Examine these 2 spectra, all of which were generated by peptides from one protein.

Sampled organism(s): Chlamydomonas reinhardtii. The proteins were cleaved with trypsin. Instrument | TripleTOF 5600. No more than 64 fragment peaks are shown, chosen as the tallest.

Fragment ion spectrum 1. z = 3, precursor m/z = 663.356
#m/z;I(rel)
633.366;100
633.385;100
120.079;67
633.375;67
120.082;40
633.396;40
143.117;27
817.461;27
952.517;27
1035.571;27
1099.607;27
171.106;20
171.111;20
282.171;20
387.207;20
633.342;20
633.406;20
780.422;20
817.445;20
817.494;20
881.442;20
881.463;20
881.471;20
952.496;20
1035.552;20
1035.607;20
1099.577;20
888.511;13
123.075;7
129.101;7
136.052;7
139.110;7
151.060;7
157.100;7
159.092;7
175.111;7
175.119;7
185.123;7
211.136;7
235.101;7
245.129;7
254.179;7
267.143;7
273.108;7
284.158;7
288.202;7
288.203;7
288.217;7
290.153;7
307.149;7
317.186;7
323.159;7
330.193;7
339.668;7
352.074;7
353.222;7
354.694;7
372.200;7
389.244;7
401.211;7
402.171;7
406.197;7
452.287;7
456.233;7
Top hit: AVFSLVNSAFATM(+15.99)PFTLR (99%)
Peak annotations: 633.375: y5, 120.082: imm F, 143.117: a2, 817.461: y7-CH4SO, 1035.571: y9-CH4SO, 171.111: b2, 387.207: b4-H2O, 780.422: y6, 881.463: y7, 952.496: y8, 1099.577: y9, 175.119: y1, 288.203: y2, 290.153: int. AFA, 317.186: y5^2+, 389.244: y3

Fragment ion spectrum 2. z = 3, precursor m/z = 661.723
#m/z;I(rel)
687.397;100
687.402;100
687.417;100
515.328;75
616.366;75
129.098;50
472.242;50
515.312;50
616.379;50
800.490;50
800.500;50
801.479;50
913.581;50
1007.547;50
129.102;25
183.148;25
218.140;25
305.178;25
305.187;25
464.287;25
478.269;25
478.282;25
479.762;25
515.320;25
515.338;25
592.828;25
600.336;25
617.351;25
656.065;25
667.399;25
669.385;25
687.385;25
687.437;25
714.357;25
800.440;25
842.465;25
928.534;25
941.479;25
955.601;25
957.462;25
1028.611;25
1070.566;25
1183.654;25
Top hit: KVEDKEILDLLATPISAK (99%)
Peak annotations: 687.402: y7, 616.366: y6, 472.242: b4, 800.490: y8, 913.581: y9, 129.102: y1-H2O, 305.178: y3, 478.282: b8^2+, 515.320: y5, 600.336: b5, 669.385: y7-H2O, 842.465: b7, 1028.611: y10, 1070.566: b9, 1183.654: b10

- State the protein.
  Peptidase M24 domain-containing protein (CHLRE_13g604650v5, A8JAW4).

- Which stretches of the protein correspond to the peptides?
  AVFSLVNSAFATMPFTLR (260-277), KVEDKEILDLLATPISAK (352-369).

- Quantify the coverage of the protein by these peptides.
  Sequence coverage is 9% (36 of 387 residues).